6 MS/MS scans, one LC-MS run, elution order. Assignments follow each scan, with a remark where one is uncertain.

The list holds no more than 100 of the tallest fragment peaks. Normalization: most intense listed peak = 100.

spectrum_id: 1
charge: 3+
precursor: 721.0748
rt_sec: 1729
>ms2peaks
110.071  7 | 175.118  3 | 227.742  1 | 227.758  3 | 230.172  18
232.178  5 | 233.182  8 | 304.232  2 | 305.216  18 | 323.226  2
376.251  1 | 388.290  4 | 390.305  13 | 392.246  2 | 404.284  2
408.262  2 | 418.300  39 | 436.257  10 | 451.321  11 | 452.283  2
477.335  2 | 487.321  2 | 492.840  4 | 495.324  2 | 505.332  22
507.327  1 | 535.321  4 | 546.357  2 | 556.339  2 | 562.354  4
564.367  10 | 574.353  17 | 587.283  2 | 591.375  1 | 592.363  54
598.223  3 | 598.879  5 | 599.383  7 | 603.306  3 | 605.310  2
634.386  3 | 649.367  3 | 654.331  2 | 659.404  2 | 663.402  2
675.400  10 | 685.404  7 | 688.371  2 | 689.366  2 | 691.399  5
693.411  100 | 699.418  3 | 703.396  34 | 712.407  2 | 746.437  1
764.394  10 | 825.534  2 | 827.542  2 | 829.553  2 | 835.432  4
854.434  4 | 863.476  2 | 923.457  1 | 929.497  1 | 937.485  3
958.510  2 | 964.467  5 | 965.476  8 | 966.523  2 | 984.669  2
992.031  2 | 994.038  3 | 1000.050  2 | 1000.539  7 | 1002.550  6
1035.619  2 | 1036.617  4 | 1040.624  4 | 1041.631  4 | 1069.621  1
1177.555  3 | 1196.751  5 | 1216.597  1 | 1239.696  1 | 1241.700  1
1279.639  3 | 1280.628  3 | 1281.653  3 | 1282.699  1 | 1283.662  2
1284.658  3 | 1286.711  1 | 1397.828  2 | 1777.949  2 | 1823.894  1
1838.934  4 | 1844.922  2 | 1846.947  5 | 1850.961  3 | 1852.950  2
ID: [TMTpro]-MVNDAEPDTK[TMTpro]K[TMTpro] at M+1 (90%)
Modifications: a TMTpro tag on the N-terminus, a TMTpro tag on K10 and a TMTpro tag on K11
Cleavages seen: 8 of 10
Protein's organism: Homo sapiens
Order not fixed by the main ion series: P7-D8, T9-K10
Assigned peaks:
305.216  whole tag
408.262  a1
436.257  b1
451.321  y1
492.840  y3^2
507.327  a2
535.321  b2
598.879  y5^2
599.383  y5^2+i
649.367  b3
663.402  y6^2
764.394  b4
835.432  b5
964.467  b6
965.476  b6+i
984.669  y3
1196.751  y5

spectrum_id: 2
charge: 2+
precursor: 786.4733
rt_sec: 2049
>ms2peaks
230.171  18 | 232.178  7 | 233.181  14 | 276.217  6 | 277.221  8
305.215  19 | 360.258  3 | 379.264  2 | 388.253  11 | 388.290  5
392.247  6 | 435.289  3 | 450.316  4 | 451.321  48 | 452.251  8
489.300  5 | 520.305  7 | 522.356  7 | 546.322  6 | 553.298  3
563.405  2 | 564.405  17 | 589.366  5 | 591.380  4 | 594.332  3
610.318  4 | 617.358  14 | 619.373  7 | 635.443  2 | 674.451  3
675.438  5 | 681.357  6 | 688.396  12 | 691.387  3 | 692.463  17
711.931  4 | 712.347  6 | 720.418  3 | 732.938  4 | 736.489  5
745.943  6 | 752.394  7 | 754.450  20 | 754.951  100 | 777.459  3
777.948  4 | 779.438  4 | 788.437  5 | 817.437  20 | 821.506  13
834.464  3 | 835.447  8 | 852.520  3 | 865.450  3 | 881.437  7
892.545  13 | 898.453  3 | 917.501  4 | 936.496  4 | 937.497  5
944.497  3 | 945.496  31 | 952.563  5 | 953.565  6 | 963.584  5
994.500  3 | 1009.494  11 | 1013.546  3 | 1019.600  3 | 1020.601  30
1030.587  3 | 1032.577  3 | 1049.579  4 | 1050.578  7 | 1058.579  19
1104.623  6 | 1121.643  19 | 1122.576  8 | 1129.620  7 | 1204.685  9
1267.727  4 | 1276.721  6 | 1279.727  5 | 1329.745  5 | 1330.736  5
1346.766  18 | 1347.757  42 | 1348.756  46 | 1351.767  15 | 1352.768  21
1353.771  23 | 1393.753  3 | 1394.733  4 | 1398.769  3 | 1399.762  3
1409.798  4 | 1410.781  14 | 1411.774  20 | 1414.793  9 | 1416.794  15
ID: [TMTpro]-SQVTDTLAK[TMTpro] at M+1 (90%)
Modifications: a TMTpro tag on the N-terminus and a TMTpro tag on K9
Cleavages seen: 8 of 8
Protein's organism: Homo sapiens
Order not fixed by the main ion series: none
Assigned peaks:
305.215  whole tag
392.247  b1
451.321  y1
520.305  b2
522.356  y2
591.380  a3
619.373  b3
635.443  y3
720.418  b4
736.489  y4
777.459  p-17^2
817.437  b5-18
835.447  b5
936.496  b6
937.497  b6+i
952.563  y6
953.565  y6+i
1049.579  b7
1050.578  b7+i

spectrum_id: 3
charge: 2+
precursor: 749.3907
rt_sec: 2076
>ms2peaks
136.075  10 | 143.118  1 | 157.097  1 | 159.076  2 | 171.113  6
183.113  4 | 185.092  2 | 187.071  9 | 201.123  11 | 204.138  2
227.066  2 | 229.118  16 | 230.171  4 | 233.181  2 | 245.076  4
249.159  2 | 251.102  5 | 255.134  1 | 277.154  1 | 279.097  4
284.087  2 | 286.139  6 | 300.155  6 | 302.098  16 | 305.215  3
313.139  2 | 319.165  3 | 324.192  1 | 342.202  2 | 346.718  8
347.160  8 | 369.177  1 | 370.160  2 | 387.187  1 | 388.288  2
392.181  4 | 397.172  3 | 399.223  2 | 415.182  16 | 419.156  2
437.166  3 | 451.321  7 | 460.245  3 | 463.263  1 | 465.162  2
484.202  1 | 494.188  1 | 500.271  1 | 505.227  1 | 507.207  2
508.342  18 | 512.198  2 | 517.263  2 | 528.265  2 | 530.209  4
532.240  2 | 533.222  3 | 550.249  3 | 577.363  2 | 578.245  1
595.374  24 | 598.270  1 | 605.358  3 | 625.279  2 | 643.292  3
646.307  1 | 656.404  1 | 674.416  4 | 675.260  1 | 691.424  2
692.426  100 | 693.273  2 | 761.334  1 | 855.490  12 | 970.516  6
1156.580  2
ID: LDLGEDYPSGK[TMTpro] (99%)
Modifications: a TMTpro tag on K11
Cleavages seen: 9 of 10
Protein's organism: Homo sapiens
Order not fixed by the main ion series: L1-D2
Assigned peaks:
136.075  Y immonium
143.118  int. LG-28
157.097  int. PS-28
159.076  int. GE-28
171.113  int. LG
185.092  int. PS
187.071  int. GE
201.123  a2
227.066  int. ED-18
229.118  b2
245.076  int. ED
251.102  int. DY-28
279.097  int. DY
284.087  int. GED-18
286.139  int. DLG
300.155  int. LGE
302.098  int. GED
305.215  whole tag
324.192  b3-18
342.202  b3
399.223  b4
415.182  int. DLGE
451.321  y1
465.162  int. GEDY
500.271  a5
508.342  y2
528.265  b5
577.363  y3-18
595.374  y3
625.279  b6-18
643.292  b6
674.416  y4-18
692.426  y4
855.490  y5
970.516  y6
1156.580  y8

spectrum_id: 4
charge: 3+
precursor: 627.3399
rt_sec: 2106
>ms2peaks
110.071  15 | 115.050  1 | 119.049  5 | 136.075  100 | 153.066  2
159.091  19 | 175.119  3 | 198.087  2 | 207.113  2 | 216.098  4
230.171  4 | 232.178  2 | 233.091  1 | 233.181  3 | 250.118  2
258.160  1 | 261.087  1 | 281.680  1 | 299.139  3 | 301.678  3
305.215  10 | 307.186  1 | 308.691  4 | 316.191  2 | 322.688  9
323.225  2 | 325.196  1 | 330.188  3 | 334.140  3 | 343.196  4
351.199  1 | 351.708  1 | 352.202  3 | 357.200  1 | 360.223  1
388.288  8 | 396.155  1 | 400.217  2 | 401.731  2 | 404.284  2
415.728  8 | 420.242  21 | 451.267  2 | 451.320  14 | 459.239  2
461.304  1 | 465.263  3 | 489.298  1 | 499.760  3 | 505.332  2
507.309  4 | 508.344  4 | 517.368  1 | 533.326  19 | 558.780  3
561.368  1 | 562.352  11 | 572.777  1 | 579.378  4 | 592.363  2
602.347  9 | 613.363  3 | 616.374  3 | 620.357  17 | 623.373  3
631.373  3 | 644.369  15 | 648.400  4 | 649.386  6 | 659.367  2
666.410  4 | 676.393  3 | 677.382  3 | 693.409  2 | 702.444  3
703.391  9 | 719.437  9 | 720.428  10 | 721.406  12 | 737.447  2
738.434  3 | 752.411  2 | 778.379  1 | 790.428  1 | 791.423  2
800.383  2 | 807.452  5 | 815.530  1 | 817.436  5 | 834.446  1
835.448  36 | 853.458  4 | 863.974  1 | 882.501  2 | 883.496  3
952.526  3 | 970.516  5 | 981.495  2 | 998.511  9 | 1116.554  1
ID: no reliable match

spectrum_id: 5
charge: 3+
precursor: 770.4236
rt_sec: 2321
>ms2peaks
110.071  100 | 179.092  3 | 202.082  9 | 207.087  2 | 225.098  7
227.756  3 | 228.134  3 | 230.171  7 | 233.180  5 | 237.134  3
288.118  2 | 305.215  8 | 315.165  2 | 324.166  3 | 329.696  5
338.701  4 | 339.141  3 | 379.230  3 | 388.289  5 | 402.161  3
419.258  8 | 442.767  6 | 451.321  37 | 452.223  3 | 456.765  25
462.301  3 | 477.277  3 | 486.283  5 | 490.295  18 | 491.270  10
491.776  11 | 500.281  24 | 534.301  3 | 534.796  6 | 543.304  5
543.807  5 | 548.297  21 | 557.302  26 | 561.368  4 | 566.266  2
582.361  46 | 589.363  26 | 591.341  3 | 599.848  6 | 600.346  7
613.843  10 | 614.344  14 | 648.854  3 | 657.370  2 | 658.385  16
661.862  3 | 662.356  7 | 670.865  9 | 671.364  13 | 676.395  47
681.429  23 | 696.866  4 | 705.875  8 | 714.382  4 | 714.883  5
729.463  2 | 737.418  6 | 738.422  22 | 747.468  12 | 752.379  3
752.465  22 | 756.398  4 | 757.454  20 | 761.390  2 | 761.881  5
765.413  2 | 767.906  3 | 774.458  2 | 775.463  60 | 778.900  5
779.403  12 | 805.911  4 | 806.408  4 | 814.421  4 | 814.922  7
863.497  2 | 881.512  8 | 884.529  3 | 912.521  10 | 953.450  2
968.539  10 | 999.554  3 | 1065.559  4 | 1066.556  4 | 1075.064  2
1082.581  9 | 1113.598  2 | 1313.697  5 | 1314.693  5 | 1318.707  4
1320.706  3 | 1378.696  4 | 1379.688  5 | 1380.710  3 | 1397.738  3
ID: [TMTpro]-NAVSVHSNLNSEAVMK[TMTpro] at M+1 (99%)
Modifications: a TMTpro tag on the N-terminus and a TMTpro tag on K16
Cleavages seen: 15 of 15
Protein's organism: Homo sapiens
Order not fixed by the main ion series: none
Assigned peaks:
110.071  H immonium
202.082  int. SN
207.087  int. HS-18
225.098  int. HS
228.134  int. NL
237.134  int. VH
288.118  int. SEA
305.215  whole tag
315.165  int. SNL
324.166  int. SVH
339.141  int. HSN
402.161  int. NSEA
419.258  b1
451.321  y1
452.223  int. HSNL
456.765  b6^2
462.301  a2
490.295  b2
491.270  b7-18^2
491.776  b7-18^2+i
500.281  b7^2
548.297  b8-18^2
557.302  b8^2
561.368  a3
582.361  y2
589.363  b3
613.843  b9^2
614.344  b9^2+i
658.385  b4-18
661.862  b10-18^2
662.356  b10-17^2
670.865  b10^2
671.364  b10^2+i
676.395  b4
681.429  y3
705.875  b11-17^2
714.382  b11^2
714.883  b11^2+i
747.468  a5
752.465  y4
757.454  b5-18
775.463  b5
778.900  b12^2
779.403  b12^2+i
805.911  b13-17^2
806.408  b13-17^2+i
814.421  b13^2
814.922  b13^2+i
863.497  y5-18
881.512  y5
884.529  a6
912.521  b6
968.539  y6
999.554  b7
1065.559  y7-17
1066.556  y7-17+i
1082.581  y7
1113.598  b8

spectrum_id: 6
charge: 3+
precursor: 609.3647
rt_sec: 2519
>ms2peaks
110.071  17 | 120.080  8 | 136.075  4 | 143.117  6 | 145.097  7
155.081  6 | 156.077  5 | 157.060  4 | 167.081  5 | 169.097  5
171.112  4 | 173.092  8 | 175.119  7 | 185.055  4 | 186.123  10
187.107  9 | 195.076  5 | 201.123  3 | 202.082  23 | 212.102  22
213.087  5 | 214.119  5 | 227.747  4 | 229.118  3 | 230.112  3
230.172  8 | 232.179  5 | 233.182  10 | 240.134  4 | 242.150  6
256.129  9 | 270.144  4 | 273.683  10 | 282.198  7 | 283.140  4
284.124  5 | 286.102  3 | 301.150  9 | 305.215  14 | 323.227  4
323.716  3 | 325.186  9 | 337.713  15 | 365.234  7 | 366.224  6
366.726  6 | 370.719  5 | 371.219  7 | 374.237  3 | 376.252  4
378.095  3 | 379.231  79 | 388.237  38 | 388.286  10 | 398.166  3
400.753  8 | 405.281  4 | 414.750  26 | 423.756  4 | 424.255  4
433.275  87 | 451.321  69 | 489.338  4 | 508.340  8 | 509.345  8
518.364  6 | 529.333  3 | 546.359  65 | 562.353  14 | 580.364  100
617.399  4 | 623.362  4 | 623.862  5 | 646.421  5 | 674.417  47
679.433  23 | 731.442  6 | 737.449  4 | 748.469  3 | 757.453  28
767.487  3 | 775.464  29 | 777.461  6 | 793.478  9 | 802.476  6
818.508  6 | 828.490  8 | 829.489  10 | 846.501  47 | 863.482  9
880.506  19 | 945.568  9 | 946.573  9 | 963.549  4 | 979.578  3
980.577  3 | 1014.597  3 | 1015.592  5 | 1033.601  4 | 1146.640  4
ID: [TMTpro]-QLQTAVSNVEK[TMTpro] at M+1 (99%)
Modifications: a TMTpro tag on the N-terminus and a TMTpro tag on K11
Cleavages seen: 10 of 10
Protein's organism: Homo sapiens
Order not fixed by the main ion series: none
Assigned peaks:
143.117  int. AV-28
145.097  int. TA-28
155.081  int. TA-18
169.097  int. VS-18
171.112  int. AV
173.092  int. TA
186.123  int. NV-28
187.107  int. VS
201.123  int. VE-28
202.082  int. SN
212.102  int. QT-18
214.119  int. NV
229.118  int. VE
230.112  int. QT
242.150  int. LQ
283.140  int. QTA-18
301.150  int. QTA
305.215  whole tag
388.237  y4-18^2
405.281  a1
433.275  b1
451.321  y1
518.364  a2
529.333  b2-17
546.359  b2
562.353  y2-18
580.364  y2
646.421  a3
674.417  b3
679.433  y3
757.453  b4-18
775.464  b4
793.478  y4
818.508  a5
828.490  b5-18
829.489  b5-18+i
846.501  b5
863.482  y5-17
880.506  y5
945.568  b6
946.573  b6+i
979.578  y6
980.577  y6+i
1014.597  b7-18
1015.592  b7-18+i
1146.640  b8

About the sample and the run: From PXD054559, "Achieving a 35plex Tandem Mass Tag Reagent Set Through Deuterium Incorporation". Sample: Homo sapiens. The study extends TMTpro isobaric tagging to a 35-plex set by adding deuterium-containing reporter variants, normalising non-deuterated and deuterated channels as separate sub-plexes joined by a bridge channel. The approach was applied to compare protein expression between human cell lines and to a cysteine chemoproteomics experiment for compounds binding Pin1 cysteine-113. Conditions of this sample: material: cells. Proteins were cut into peptides with trypsin. The data were collected using HCD fragmentation.